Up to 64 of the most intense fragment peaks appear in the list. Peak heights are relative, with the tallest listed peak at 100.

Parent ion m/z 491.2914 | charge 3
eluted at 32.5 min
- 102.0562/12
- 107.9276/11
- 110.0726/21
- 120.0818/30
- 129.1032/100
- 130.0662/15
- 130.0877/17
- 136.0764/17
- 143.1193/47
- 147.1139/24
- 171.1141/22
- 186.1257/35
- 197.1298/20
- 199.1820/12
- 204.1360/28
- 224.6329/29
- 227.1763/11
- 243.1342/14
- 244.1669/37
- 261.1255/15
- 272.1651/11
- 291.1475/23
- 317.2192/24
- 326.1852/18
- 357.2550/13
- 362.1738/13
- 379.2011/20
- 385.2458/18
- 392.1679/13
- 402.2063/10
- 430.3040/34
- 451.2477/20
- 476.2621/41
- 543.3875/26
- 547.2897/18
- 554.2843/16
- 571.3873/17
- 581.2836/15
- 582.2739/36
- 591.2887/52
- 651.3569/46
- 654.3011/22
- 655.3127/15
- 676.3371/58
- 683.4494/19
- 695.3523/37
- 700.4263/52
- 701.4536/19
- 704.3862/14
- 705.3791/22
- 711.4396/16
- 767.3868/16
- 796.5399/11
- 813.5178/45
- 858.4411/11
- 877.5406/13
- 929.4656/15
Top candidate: KYSPAEIS[Dehydrated]AIILGK
Assignment confidence: probable, 85%
Modifications: dehydration on S8
Monoisotopic mass: 1470.8446 Da
Intensity explained: 38%
Backbone bonds with an ion: 11 of 13
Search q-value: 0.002
Observed mass: 1470.852 Da
Order not shown by the fragments: K1-S3
Explained peaks: 102.0562 E immonium; 129.1032 y(1)-H2O; 130.0877 y(1)-NH3; 136.0764 Y immonium; 147.1139 y(1); 186.1257 y(2)-H2O; 204.1360 y(2); 317.2192 y(3); 362.1738 b(3)-NH3; 379.2011 b(3); 430.3040 y(4); 476.2621 b(4); 543.3875 y(5); 547.2897 b(5); 676.3371 b(6); 683.4494 y(7); 796.5399 y(8); 858.4411 b(8); 929.4656 b(9)

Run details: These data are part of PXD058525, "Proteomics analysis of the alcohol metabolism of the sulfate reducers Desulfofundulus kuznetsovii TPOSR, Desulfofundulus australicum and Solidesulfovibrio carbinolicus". Proteins were cut into peptides with trypsin. Which instrument and fragmentation? Orbitrap Exploris 480 and HCD.